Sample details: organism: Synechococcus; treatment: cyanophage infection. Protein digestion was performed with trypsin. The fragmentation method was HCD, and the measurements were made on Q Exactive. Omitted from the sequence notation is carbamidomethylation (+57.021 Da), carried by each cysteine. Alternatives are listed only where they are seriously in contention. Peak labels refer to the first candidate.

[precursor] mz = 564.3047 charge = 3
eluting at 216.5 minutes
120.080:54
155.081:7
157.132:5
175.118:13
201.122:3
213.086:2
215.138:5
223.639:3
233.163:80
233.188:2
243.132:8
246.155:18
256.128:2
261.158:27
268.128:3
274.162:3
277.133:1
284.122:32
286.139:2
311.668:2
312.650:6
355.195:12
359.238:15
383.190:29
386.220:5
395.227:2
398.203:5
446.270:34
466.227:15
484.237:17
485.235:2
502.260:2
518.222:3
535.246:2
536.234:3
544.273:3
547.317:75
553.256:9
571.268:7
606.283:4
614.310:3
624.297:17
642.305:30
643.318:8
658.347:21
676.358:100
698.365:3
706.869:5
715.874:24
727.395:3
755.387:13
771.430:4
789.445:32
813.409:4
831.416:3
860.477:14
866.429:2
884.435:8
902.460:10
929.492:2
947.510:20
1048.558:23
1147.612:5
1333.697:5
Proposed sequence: unassigned
Neutral mass: 1689.892 Da